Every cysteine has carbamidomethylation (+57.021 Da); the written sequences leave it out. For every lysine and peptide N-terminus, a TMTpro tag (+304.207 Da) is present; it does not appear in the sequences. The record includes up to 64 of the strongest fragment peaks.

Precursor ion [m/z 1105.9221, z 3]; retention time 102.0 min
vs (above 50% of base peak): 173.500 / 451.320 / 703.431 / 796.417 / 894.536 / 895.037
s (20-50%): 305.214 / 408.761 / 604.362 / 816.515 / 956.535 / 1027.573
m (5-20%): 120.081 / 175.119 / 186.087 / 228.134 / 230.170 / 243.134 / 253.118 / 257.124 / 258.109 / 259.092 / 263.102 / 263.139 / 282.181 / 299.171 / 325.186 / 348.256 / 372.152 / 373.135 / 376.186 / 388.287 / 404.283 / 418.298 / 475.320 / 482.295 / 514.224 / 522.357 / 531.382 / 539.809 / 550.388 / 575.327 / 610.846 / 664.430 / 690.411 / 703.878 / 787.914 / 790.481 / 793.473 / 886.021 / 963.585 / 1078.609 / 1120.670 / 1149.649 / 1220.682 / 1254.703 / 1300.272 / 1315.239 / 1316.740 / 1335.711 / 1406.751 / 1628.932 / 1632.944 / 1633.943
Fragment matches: 451.320 [y1 +K], 550.388 [y2 +V], 664.430 [y3 +N], 793.473 [y4 +E], 956.535 [y5 +Y], 1027.573 [y6 +A], 1254.703 [y8 +NL], 404.283 [b1 +V], 475.320 [b2 +A], 604.362 [b3 +E], 703.431 [b4 +V], 816.515 [b5 +L], 963.585 [b6 +F], 1078.609 [b7 +D], 1149.649 [b8 +A], 1220.682 [b9 +A], 1335.711 [b10 +D], 1406.751 [b11 +A], 257.124 [internal ANA], 258.109 [internal DAA], 299.171 [internal NAI], 372.152 [internal ADAN], 373.135 [internal DAAD], 376.186 [internal LFD], 120.081 [F immonium], 305.214 [cleaved tag]
Putative peptide: VAEVLFDAADANAIEEVNLAYENVK - 99%
PTMs: only the fixed ones | Formula: C136[13C]14H237N31[15N]4O48 | Theoretical neutral mass: 3314.7531 Da | Precursor mass error: -2.6 ppm | Bonds covered: 18 of 24 | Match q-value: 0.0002 | Measured neutral mass: 3314.744 Da | Residues whose order the peaks leave open: N12-V17, N18-L19

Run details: Sample source (organism): Rattus norvegicus. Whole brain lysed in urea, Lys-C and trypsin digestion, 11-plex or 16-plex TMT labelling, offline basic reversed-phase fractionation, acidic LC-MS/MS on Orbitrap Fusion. Conditions of this sample: material: whole brain. Protease for the digest: trypsin. Instrument: Orbitrap Fusion, HCD.